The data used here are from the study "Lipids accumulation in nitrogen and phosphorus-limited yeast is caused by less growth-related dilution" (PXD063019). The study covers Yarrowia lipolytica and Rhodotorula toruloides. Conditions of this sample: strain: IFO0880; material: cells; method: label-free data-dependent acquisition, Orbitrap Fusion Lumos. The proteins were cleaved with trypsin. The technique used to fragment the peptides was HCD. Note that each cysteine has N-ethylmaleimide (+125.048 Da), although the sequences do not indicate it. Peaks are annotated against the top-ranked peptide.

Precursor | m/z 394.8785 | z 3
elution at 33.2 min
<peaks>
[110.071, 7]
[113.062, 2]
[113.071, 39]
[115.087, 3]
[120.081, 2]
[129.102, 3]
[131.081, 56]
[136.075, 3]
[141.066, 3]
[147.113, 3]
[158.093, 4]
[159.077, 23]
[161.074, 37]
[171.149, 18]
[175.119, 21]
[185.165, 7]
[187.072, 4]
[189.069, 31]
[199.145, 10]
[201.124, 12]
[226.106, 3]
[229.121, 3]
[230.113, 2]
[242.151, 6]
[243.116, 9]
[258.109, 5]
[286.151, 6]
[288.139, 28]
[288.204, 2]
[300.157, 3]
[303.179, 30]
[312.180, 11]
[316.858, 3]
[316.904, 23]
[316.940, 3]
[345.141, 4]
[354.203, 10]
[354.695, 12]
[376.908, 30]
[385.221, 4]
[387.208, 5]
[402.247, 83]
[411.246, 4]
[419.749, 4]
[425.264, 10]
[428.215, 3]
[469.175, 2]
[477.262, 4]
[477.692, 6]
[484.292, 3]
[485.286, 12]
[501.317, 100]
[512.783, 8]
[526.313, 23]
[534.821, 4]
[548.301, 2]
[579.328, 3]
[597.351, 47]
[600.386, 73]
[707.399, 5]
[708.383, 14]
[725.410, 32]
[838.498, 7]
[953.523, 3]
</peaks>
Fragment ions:
* 110.071 = immonium H
* 131.081 = a2+
* 141.066 = b2-H2O+
* 158.093 = y1-NH3+
* 159.077 = b2+
* 175.119 = y1+
* 230.113 = b3+
* 258.109 = internal AAD
* 300.157 = internal ADI
* 312.180 = y2+
* 345.141 = b4+
* 354.203 = y6-H2O++
* 354.695 = y6-NH3++
* 419.749 = y7++
* 425.264 = y3+
* 428.215 = internal ADIQ
* 477.262 = y8++
* 512.783 = y9++
* 526.313 = y4+
* 548.301 = y10++
* 597.351 = y5+
* 707.399 = y6-H2O+
* 708.383 = y6-NH3+
* 725.410 = y6+
* 838.498 = y7+
* 953.523 = y8+
Possible identities: {"SAADIQATLHR": "99%"}
Modified residues: none
Precursor error: -1.4 ppm
Share of listed intensity explained: 34%
Bonds covered: 10 of 10
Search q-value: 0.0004
Source protein: Mitochondrial protein (FGENESH: predicted gene_6.68, A0A0K3CFL5)
Taxon: Rhodotorula toruloides
Observed mass: 1181.614 Da
Residues whose order the peaks leave open: none
Likely interfering peptide: GMVVVGAR (2+, m/z 394.73): b2+ 189.069, b3+ 288.139, y3+ 303.179, b4+ 387.208, y4+ 402.247, y5+ 501.317, y6+ 600.386